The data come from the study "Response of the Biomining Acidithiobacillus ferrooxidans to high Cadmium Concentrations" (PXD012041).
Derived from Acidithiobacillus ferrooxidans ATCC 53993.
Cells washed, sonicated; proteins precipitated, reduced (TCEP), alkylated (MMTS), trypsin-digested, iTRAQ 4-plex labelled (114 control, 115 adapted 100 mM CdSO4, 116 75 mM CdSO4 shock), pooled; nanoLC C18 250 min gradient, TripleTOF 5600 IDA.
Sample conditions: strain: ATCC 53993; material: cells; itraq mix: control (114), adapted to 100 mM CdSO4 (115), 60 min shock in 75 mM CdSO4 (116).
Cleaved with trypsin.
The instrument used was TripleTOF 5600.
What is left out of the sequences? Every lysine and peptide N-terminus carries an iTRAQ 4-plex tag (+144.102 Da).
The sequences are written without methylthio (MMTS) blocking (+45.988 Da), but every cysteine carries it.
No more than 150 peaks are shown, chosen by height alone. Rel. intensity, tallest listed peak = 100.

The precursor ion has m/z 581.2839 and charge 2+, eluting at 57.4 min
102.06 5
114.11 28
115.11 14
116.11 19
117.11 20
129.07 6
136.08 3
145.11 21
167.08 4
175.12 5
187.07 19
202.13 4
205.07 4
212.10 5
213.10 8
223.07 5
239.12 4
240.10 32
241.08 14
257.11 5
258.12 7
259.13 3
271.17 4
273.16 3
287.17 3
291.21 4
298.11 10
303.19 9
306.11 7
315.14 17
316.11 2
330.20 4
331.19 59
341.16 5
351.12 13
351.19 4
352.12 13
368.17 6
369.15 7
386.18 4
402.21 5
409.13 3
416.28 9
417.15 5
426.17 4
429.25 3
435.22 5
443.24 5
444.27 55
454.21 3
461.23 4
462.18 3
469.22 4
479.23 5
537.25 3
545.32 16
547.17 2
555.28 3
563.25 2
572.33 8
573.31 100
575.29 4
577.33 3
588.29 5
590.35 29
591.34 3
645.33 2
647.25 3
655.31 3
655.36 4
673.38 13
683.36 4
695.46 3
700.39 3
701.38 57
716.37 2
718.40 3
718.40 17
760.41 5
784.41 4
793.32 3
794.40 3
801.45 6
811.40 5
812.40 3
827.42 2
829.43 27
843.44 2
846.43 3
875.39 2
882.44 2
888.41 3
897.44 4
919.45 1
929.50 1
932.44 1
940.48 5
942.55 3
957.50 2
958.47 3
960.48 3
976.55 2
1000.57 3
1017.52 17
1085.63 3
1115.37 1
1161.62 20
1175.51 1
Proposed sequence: WLEQQQEG
Confidence: confident
Modifications: only the fixed ones
Theoretical neutral mass: 1160.5584 Da
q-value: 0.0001
Species: Acidithiobacillus ferrooxidans
Measured neutral mass: 1160.553 Da
Peaks accounted for:
mz,ion
114.11,tag reporter
115.11,tag reporter
116.11,tag reporter
117.11,tag reporter
145.11,whole tag
187.07,y2-18
316.11,y3-17
331.19,b1
416.28,a2
444.27,b2
545.32,a3
573.31,b3
673.38,a4
683.36,b4-18
701.38,b4
829.43,b5